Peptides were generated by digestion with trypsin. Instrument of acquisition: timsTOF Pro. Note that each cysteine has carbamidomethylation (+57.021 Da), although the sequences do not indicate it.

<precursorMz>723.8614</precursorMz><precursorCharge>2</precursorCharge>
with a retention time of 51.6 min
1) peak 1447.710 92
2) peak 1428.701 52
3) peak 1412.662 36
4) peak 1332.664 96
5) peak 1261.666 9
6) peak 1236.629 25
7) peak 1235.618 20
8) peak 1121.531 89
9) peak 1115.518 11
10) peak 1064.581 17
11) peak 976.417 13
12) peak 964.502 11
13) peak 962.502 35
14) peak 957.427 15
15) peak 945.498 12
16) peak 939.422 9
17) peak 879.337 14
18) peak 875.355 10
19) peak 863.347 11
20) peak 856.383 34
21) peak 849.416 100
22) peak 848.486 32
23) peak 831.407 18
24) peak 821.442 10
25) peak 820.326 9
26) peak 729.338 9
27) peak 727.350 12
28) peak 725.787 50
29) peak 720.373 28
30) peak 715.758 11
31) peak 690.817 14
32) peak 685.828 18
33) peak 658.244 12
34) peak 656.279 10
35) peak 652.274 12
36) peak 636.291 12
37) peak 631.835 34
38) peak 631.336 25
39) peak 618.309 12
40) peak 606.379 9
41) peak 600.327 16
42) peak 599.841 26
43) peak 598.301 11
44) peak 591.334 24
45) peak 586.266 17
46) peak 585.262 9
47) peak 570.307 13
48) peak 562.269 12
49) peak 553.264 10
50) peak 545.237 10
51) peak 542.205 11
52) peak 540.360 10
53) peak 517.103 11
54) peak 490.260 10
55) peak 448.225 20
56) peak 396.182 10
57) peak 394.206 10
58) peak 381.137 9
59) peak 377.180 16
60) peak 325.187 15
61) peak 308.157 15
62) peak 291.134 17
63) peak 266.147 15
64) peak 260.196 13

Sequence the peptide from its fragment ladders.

Precursor at m/z 723.8614 and 2+, hence neutral mass 1445.708 Da.

The y series goes from the C-terminus, and its starting value is water plus a proton (19.018):
y2 260.196: +241.178 = a mass that would fit K + L/I
y(n) 591.334: +331.138 = a stretch that the mass alone does not identify
y(n) 720.373: +129.039 = E
y(n) 849.416: +129.043 = E
y(n) 962.502: +113.086 = L/I
y(n) 1235.618: +273.116 = a mass that would fit C(+57.02) + L/I, or S + W
y(n) 1332.664: +97.046 = P
Last y -> MH+ (whole peptide): 114.05 = N

Reading from the N-terminal end, the b series starts at a proton (1.007):
b(n) 325.187: +324.180 = a stretch that the mass alone does not identify
b(n) 598.301: +273.114 = a mass that would fit C(+57.02) + L/I, or S + W
b(n) 727.350: +129.049 = E
b(n) 856.383: +129.033 = E
b(n) 957.427: +101.044 = T

Across the two ladders, b 325.187 to the complement of y 1235.618: 113.08 = L/I
Across the two ladders, b 325.187 to the complement of y 962.502: 160.03 = C(+57.02)
Across the two ladders, b 957.427 to the complement of y 260.196: 230.10 = a mass that would fit E + T, or M + V

Together the steps give NPLCLEET[230.10][241.178], with each open stretch written as its mass. I and L are not distinguished.

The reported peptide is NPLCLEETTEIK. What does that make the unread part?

TE accounts for the 230.10 gap (calc. 230.090).
IK accounts for the 241.178 gap (calc. 241.179).
Total: 1445.707 Da calculated, 1445.708 Da from the precursor.

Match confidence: confident, 99%
Fragment matches: [(260.196, "y2"), (308.157, "b3-NH3"), (325.187, "b3"), (553.264, "y9-NH3²⁺"), (570.307, "a5"), (591.334, "y5"), (598.301, "b5"), (618.309, "y10²⁺"), (720.373, "y6"), (727.350, "b6"), (831.407, "y7-H2O"), (849.416, "y7"), (856.383, "b7"), (939.422, "b8-H2O"), (957.427, "b8"), (962.502, "y8"), (1235.618, "y10"), (1236.629, "y10 iso1"), (1332.664, "y11")]